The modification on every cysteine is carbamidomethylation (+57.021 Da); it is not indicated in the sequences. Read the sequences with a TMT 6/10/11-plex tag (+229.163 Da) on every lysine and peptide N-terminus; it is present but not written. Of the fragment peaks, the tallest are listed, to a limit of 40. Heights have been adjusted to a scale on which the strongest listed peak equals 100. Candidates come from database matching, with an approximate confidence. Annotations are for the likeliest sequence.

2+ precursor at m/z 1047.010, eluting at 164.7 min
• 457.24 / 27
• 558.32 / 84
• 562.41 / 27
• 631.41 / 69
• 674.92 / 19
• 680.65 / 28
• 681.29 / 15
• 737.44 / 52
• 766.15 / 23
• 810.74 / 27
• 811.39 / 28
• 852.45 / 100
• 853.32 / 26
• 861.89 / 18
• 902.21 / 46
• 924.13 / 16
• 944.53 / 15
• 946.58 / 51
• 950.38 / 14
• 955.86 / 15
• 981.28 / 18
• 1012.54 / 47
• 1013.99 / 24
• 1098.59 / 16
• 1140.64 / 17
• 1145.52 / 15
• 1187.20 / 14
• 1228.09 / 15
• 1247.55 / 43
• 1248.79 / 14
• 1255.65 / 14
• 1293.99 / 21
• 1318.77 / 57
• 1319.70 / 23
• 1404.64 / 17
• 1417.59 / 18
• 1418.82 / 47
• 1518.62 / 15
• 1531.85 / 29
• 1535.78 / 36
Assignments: b2 = 457.24, b3 = 558.32, y5 = 562.41, b7 = 1012.54, b8 = 1140.64, b9 = 1255.65, b10 = 1418.82, y13-NH3 = 1518.62, b11 = 1531.85, y13 = 1535.78
Proposed peptide: NLTPDEIQDYLQ[+0.9840]EGDI
Certainty: 0.80
Precursor neutral mass: 2092.005 Da

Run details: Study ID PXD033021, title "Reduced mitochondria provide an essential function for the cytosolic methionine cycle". Source species: Paratrimastix pyriformis. Sample details: material: cells; tmt channels: differential centrifugation subcellular fractions (LOPIT). Digestion was done with trypsin. Run on Orbitrap Fusion, fragmented with CID. The fragment scans are low resolution (about ±0.5 m/z).